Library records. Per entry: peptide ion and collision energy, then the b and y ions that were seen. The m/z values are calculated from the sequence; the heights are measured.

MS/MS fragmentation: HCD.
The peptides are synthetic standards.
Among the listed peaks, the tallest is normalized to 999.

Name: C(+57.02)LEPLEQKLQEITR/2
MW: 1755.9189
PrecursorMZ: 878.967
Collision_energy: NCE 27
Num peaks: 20
175.119 50 y1
274.122 220 b2
276.167 30 y2
389.251 30 y3
403.165 260 b3
518.293 50 y4
613.301 30 b5
646.352 70 y5
677.888 999 y11++
742.409 130 y12++
759.436 100 y6
798.951 30 y13++
887.531 80 y7
1015.589 150 y8
1111.582 30 b9
1144.632 110 y9
1257.716 40 y10
1354.769 490 y11
1368.683 40 b11
1483.812 90 y12

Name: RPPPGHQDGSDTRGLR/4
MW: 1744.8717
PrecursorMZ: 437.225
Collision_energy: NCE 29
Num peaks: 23
175.119 30 y1
254.161 60 b2
301.690 999 y5++
321.677 40 b6++
345.224 30 y3
359.204 10 y6++
385.706 40 b7++
414.538 30 y11+++
431.230 110 y8++
443.220 40 b8++
465.896 10 y13+++
488.744 110 y9++
498.247 40 y14+++
505.288 120 b5
515.247 30 b10++
530.597 30 y15+++
552.773 150 y10++
572.760 270 b11++
621.303 20 y11++
642.347 70 b6
649.813 10 y12++
698.340 20 y13++
746.866 10 y14++

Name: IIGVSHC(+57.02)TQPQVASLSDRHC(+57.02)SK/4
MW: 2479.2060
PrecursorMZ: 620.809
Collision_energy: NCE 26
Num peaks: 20
147.113 30 y1
227.175 90 b2
344.171 10 y5++
495.581 160 y13+++
498.750 20 b9++
545.259 30 y9++
580.777 40 y10++
630.312 60 y11++
670.979 20 y17+++
694.341 20 y12++
699.990 60 y18+++
733.013 20 y19+++
742.867 320 y13++
752.020 999 y20+++
789.715 180 y21+++
806.897 20 y14++
857.420 20 y15++
868.435 10 b8
937.436 20 y16++
996.493 50 b9

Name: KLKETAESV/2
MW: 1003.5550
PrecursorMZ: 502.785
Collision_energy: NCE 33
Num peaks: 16
118.086 380 y1
205.118 999 y2
242.186 90 b2
334.161 30 y3
336.208 40 b6++
370.281 70 b3
400.729 100 b7++
444.245 210 b8++
499.324 60 b4
506.246 20 y5
600.372 80 b5
671.409 200 b6
763.383 140 y7
800.451 519 b7
876.467 110 y8
887.483 240 b8

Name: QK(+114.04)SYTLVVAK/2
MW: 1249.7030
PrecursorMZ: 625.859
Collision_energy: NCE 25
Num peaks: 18
147.113 190 y1
218.150 460 y2
317.218 480 y3
371.204 110 b2
416.287 210 y4
458.236 40 b3
467.753 50 b7++
529.371 130 y5
552.806 30 b9++
561.830 100 y9++
630.419 220 y6
793.482 200 y7
835.431 80 b6
880.514 999 y8
934.499 110 b7
1033.568 90 b8
1104.605 70 b9
1122.652 40 y9

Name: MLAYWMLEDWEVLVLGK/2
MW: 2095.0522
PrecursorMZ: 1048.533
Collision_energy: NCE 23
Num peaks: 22
204.134 529 y2
245.132 350 b2
316.169 699 b3
317.218 999 y3
416.287 569 y4
479.232 300 b4
529.371 390 y5
628.439 110 y6
665.312 629 b5
757.482 110 y7
796.352 450 b6
809.421 110 y13++
890.953 270 y14++
909.436 400 b7
943.561 290 y8
1038.479 110 b8
1058.588 410 y9
1187.631 999 y10
1300.715 889 y11
1431.755 889 y12
1617.834 639 y13
1780.898 80 y14

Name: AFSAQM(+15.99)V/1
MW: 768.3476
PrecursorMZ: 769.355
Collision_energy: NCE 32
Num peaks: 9
219.113 509 b2
265.122 999 y2
306.145 549 b3
377.182 280 b4
393.180 480 y3
464.217 100 y4
505.241 310 b5
551.249 110 y5
652.276 170 b6

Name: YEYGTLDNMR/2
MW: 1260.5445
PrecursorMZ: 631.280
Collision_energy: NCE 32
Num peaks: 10
175.119 166 y1
293.113 599 b2
306.159 22 y2
420.202 211 y3
535.229 166 y4
648.313 222 y5
749.361 189 y6
806.383 588 y7
969.446 999 y8
1098.488 111 y9

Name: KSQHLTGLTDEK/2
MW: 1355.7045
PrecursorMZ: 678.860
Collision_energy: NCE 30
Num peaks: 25
147.113 440 y1
216.134 40 b2
276.155 999 y2
344.193 120 b3
391.182 200 y3
481.252 270 b4
492.230 240 y4
507.267 180 y9++
541.285 210 b10++
571.296 40 y10++
594.336 330 b5
605.807 220 b11++
614.812 609 y11++
662.336 330 y6
695.383 130 b6
752.405 40 b7
763.383 599 y7
865.489 210 b8
876.467 430 y8
966.537 100 b9
1013.526 569 y9
1081.564 909 b10
1141.585 60 y10
1210.606 350 b11
1228.617 370 y11

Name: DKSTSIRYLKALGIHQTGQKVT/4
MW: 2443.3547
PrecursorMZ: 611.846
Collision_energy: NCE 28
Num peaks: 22
110.071 83 imm(H)
120.066 500 y1
219.134 166 y2
244.129 250 b2
449.741 83 y8++
561.990 250 b15+++
596.838 166 b10++
604.676 250 b16+++
605.020 250 y16+++
632.356 166 b11++
633.357 166 y6
638.358 166 b17+++
657.365 83 b18+++
700.052 416 b19+++
705.408 166 y19+++
734.418 999 y20+++
742.750 333 b20+++
761.415 166 y7
773.951 83 b14++
775.773 83 b21+++
788.426 166 b7
1049.574 83 b19++

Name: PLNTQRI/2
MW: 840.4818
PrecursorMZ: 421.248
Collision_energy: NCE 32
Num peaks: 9
132.102 20 y1
211.144 130 b2
288.203 30 y2
325.187 30 b3
355.701 10 b6++
416.262 40 y3
517.309 130 y4
631.352 999 y5
744.436 609 y6

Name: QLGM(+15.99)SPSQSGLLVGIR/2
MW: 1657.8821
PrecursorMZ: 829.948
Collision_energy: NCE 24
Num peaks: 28
175.119 146 y1
242.150 166 b2
288.203 42 y2
299.171 62 b3
345.224 728 y3
444.293 250 y4
446.207 125 b4
533.239 166 b5
557.377 208 y5
563.833 250 y11++
607.349 166 y12++
670.461 42 y6
680.866 42 y13++
709.377 250 y14++
717.324 21 b7
727.482 208 y7
765.919 125 y15++
814.515 375 y8
845.382 42 b8
942.573 104 y9
1029.605 104 y10
1102.520 21 b11
1126.658 999 y11
1213.690 416 y12
1215.604 42 b12
1314.672 83 b13
1360.725 42 y13
1417.747 229 y14

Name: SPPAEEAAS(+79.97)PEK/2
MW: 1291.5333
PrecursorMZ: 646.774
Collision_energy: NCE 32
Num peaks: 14
147.113 70 y1
185.092 589 b2
276.155 20 y2
282.145 100 b3
353.182 80 b4
373.208 200 y3
482.225 50 b5
540.207 50 y4
603.258 440 y11++
611.244 70 y5
682.281 90 y6
811.323 60 y7
940.366 90 y8
1108.456 999 y10

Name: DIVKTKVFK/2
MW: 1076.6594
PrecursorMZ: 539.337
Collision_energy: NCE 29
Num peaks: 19
147.113 460 y1
229.118 789 b2
294.181 400 y2
328.187 160 b3
375.747 110 y6++
392.750 20 b7++
393.250 110 y3
425.281 999 y7++
456.282 40 b4
466.284 50 b8++
481.823 290 y8++
521.345 90 y4
557.329 70 b5
622.392 500 y5
685.424 90 b6
750.487 689 y6
784.493 200 b7
849.556 669 y7
931.561 190 b8